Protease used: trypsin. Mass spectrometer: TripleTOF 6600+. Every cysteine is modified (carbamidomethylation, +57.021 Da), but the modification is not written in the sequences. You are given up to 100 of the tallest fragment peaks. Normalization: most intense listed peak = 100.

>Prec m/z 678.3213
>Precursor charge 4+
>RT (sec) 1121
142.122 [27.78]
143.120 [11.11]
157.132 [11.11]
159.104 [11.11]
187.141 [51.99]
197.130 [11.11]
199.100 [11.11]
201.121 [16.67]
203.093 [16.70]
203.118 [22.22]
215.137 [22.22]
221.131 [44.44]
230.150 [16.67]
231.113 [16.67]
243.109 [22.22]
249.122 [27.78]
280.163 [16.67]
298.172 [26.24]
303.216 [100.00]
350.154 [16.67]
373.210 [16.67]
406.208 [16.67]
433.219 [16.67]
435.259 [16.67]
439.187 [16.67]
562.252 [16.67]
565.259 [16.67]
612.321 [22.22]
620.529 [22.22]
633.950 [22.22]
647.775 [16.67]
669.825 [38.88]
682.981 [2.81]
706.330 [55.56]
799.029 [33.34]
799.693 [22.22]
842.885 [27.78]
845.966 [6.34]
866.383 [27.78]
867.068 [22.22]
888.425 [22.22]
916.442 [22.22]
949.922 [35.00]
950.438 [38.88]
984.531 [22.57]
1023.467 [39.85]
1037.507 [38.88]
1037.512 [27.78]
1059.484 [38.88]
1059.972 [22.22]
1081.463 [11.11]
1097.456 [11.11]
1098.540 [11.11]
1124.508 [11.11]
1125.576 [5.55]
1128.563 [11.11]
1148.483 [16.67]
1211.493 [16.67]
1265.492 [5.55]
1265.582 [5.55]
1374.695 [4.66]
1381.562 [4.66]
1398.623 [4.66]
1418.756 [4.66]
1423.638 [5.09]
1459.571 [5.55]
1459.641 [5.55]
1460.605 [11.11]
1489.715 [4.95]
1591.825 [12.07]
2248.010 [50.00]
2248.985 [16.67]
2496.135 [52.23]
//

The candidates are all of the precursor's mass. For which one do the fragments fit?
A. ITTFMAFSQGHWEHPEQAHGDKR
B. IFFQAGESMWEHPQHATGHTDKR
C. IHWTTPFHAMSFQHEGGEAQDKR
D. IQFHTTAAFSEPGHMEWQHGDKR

A, ITTFMAFSQGHWEHPEQAHGDKR. Tally of matched b and y ions: 16 for A, 3 for B, 2 for C and 4 for D.

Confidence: 99%
Matched peaks: [(187.141, "a2"), (197.130, "b2-H2O"), (215.137, "b2"), (231.113, "TF-H2O internal"), (249.122, "TF internal"), (298.172, "b3-H2O"), (303.216, "y2"), (350.154, "FMA internal"), (406.208, "y7^2"), (612.321, "y5"), (633.950, "b16^3"), (706.330, "y18^3"), (799.029, "y20^3"), (866.383, "y22^3"), (949.922, "y16^2"), (950.438, "b16^2"), (1023.467, "y17^2"), (1037.512, "y9"), (1124.508, "y19^2"), (1489.715, "y12"), (2248.010, "y19"), (2496.135, "y21")]